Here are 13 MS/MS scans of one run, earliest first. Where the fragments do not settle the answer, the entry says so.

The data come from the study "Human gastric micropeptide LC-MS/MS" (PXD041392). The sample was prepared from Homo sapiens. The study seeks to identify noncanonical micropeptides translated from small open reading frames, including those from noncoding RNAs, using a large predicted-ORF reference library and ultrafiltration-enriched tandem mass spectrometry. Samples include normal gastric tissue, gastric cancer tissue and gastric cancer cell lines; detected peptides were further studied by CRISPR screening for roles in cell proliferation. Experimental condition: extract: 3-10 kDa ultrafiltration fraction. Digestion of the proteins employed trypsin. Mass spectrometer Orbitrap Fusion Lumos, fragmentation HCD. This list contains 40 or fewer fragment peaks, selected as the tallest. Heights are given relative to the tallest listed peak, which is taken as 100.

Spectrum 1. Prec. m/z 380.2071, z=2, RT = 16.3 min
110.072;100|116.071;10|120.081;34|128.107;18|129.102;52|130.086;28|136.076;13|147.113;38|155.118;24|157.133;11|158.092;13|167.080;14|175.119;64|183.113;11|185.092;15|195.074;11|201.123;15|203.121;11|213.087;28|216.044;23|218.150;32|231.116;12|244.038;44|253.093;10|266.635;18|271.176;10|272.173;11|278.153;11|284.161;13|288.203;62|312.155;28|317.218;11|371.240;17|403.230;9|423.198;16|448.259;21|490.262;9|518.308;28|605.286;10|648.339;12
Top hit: [Delta:H(2)C(2)]-EGVMVAK
Estimated probability: 85%
Other contenders: none found
Share of listed intensity explained: 32% | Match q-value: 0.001
Assigned peaks: 129.10 = y1-H2O, 147.11 = y1, 218.15 = y2, 130.09 = y1-NH3, 213.09 = b2, 312.16 = b3, 448.26 = y4, 201.12 = y2-NH3, 185.09 = a2, 284.16 = a3, 317.22 = y3, 195.07 = b2-H2O

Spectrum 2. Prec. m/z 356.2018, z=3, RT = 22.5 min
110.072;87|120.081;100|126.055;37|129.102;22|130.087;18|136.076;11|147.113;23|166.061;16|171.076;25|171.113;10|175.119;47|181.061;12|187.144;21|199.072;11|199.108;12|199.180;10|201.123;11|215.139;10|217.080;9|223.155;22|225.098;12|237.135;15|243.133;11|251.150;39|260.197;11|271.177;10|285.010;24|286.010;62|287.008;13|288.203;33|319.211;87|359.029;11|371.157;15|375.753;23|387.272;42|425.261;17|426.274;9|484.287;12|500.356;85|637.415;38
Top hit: [Delta:H(2)C(2)]-TADGIVSHLK
Estimated probability: 70%
Other contenders: none found
Assigned peaks: 110.07 = imm H, 147.11 = y1, 129.10 = y1-H2O, 130.09 = y1-NH3, 371.16 = b4, 199.11 = b2, 484.29 = y4, 260.20 = y2, 171.11 = a2

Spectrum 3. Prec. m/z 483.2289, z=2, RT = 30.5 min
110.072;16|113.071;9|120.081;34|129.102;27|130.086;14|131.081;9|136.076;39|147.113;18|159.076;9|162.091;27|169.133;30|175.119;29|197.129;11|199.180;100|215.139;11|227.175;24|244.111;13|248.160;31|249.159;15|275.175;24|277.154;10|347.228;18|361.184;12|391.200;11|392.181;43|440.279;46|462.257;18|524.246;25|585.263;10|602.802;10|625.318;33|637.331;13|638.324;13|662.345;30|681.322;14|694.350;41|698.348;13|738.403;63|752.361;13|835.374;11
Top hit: [Delta:H(2)C(2)]-NMGLYGER
Estimated probability: 90%
Other contenders: none found
Share of listed intensity explained: 19% | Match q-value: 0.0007 | Taxon: Homo sapiens
Assigned peaks: 694.35 = y6, 136.08 = imm Y, 175.12 = y1, 524.25 = y4, 244.11 = a2, 637.33 = y5, 361.18 = y3, 113.07 = a1

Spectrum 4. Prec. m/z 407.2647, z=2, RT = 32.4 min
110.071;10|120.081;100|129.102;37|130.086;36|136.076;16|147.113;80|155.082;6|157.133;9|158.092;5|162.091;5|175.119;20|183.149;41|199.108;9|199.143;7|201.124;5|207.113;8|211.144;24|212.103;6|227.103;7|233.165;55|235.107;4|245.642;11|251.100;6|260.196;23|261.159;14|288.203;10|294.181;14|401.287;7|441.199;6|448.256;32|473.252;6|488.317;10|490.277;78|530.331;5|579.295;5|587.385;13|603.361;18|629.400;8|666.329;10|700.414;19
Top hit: ALVELLR
Estimated probability: 80%
Other contenders: none found
Assigned peaks: 175.12 = y1, 288.20 = y2, 157.13 = a2, 629.40 = y5, 401.29 = y3, 158.09 = y1-NH3, 530.33 = y4

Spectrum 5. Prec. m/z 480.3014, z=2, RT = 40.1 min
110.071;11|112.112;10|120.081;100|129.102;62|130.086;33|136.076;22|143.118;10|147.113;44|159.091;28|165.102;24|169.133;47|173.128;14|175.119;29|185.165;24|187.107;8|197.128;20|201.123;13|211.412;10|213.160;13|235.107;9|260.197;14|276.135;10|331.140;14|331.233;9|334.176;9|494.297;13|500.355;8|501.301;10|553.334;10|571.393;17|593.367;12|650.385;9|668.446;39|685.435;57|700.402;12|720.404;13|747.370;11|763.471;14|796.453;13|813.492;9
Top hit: [Delta:H(2)C(2)]-GLLKDFLK
Estimated probability: 70%
Other contenders: none found
Assigned peaks: 120.08 = imm F, 129.10 = y1-H2O, 169.13 = a2, 147.11 = y1, 130.09 = y1-NH3, 197.13 = b2, 260.20 = y2, 763.47 = y6, 796.45 = b7-NH3, 700.40 = b6, 553.33 = b5, 650.39 = y5, 813.49 = b7

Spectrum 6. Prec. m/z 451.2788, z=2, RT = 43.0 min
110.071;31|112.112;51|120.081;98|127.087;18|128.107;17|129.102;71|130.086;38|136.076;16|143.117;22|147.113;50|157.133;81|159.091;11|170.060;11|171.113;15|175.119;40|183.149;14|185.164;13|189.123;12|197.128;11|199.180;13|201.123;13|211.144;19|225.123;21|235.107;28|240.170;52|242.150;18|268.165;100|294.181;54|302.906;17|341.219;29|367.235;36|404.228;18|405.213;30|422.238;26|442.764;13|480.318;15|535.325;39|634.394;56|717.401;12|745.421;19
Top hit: [Delta:H(2)C(2)]-LQVIQFK
Estimated probability: 90%
Other contenders: none found
Share of listed intensity explained: 65% | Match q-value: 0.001 | Taxon: Homo sapiens
Assigned peaks: 268.17 = b2, 120.08 = imm F, 129.10 = y1-H2O, 634.39 = y5, 294.18 = y2, 240.17 = a2, 112.11 = a1, 147.11 = y1, 535.33 = y4, 130.09 = y1-NH3, 367.24 = b3, 405.21 = y3-NH3, 341.22 = internal QVI, 422.24 = y3, 745.42 = y6-NH3, 242.15 = internal IQ, 404.23 = y3-H2O, 480.32 = b4, 442.76 = precursor-NH3 2+

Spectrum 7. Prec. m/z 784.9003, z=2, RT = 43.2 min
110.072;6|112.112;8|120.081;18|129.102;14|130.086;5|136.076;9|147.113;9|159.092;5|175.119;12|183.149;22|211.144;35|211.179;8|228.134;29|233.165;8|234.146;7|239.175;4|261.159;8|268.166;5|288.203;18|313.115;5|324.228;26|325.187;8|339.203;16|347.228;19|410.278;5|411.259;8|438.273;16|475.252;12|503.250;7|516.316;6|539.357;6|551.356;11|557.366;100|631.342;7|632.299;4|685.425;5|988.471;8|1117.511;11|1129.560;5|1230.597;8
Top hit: [Delta:H(2)C(2)]-IAQLEEQVEQEAR
Estimated probability: 85%
Other contenders: none found
Share of listed intensity explained: 24% | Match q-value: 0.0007 | Taxon: Homo sapiens
Assigned peaks: 211.14 = b2, 183.15 = a2, 339.20 = b3, 175.12 = y1, 1117.51 = y9, 988.47 = y8, 112.11 = a1, 1230.60 = y10, 632.30 = y5

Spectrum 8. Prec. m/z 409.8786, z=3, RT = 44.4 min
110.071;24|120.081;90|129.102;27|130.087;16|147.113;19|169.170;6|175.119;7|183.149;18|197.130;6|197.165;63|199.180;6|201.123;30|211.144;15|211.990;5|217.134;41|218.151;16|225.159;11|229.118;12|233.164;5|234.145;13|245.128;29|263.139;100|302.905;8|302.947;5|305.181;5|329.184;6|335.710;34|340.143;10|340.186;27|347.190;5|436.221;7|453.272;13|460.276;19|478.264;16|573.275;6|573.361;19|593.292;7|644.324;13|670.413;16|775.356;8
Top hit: [Delta:H(2)C(2)]-VVDLMAHMASK
Estimated probability: 90%
Other contenders: none found
Share of listed intensity explained: 34% | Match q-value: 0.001 | Taxon: Homo sapiens
Assigned peaks: 197.17 = a2, 129.10 = y1-H2O, 340.19 = b3, 110.07 = imm H, 147.11 = y1, 130.09 = y1-NH3, 453.27 = b4, 234.15 = y2, 644.32 = y6, 225.16 = b2, 340.14 = internal MAH, 775.36 = y7, 436.22 = y4, 573.28 = y5, 305.18 = y3

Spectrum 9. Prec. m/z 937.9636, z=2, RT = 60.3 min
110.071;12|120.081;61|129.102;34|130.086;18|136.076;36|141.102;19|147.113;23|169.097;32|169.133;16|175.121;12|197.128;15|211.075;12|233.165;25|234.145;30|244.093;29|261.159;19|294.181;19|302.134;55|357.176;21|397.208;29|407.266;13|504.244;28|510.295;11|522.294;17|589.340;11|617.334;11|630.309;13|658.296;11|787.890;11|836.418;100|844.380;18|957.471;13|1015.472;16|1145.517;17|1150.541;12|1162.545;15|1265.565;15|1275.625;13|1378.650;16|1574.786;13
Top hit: FLQDILWEEAKEAPAD
Estimated probability: 85%
Other contenders: none found
Share of listed intensity explained: 28% | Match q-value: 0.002 | Taxon: Homo sapiens
Assigned peaks: 120.08 = imm F, 302.13 = y3, 504.24 = b4, 233.17 = a2, 357.18 = internal LQD, 261.16 = b2, 1145.52 = y10, 630.31 = y6, 617.33 = b5

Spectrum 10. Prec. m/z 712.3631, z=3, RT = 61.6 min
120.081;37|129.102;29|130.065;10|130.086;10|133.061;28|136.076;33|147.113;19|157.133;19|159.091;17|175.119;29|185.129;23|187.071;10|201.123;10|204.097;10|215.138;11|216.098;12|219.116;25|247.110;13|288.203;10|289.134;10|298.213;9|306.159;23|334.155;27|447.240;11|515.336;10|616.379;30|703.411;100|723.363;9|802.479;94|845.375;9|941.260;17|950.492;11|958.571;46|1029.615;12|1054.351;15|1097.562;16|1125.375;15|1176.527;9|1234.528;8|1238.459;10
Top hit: WFLN[Deamidated]GQEETAGVVSTNLIR
Estimated probability: 85%
Other contenders: none found
Share of listed intensity explained: 55% | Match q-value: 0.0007 | Taxon: Homo sapiens
Assigned peaks: 703.41 = y6, 802.48 = y7, 958.57 = y9, 120.08 = imm F, 616.38 = y5, 175.12 = y1, 334.16 = b2, 306.16 = a2, 159.09 = imm W, 216.10 = internal TN, 1029.62 = y10, 447.24 = b3, 515.34 = y4, 288.20 = y2, 1234.53 = b11

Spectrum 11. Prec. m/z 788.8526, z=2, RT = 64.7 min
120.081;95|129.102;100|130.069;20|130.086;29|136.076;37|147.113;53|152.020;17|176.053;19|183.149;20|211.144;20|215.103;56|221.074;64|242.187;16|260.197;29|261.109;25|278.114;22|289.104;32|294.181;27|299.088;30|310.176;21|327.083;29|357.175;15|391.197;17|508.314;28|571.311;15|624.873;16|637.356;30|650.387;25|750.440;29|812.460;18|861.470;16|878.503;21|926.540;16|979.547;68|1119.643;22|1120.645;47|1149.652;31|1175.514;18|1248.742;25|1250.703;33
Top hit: none found

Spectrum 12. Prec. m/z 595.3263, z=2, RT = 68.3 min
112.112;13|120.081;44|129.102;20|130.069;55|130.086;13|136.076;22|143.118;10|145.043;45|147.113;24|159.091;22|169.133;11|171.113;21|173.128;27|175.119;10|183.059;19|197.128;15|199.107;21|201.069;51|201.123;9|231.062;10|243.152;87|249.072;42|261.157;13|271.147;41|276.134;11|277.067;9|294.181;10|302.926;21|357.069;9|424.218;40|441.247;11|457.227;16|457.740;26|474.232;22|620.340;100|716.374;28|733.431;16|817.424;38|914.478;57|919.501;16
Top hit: [Delta:H(2)C(2)]-LMWIPVYGGK
Estimated probability: 85%
Other contenders: none found
Share of listed intensity explained: 43% | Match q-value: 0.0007 | Taxon: Homo sapiens
Assigned peaks: 620.34 = y6, 243.15 = a2, 271.15 = b2, 424.22 = y4, 147.11 = y1, 474.23 = internal PVYGG, 136.08 = imm Y, 159.09 = imm W, 129.10 = y1-H2O, 733.43 = y7, 919.50 = y8, 457.23 = b3, 130.09 = y1-NH3, 261.16 = y3, 112.11 = a1

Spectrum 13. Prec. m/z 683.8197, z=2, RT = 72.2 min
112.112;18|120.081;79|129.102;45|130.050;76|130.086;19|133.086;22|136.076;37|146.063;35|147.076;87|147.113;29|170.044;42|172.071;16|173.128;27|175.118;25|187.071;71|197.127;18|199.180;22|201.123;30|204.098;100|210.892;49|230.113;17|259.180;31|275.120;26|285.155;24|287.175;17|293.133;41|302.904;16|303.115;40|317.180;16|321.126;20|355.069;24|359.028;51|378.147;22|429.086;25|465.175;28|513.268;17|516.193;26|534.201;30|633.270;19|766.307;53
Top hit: [Delta:H(2)C(2)]-M[Oxidation]FGSSVDLGNLGQ
Estimated probability: 85%
Other contenders: none found
Share of listed intensity explained: 54% | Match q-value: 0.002 | Taxon: Homo sapiens
Assigned peaks: 204.10 = y2, 147.08 = y1, 120.08 = imm F, 130.05 = y1-NH3, 187.07 = y2-NH3, 766.31 = b7, 293.13 = a2, 303.12 = b2-H2O, 146.06 = a1, 534.20 = b5-H2O, 465.18 = b4, 285.16 = internal LGN, 378.15 = b3, 321.13 = b2, 633.27 = b6-H2O, 317.18 = y3, 172.07 = internal GN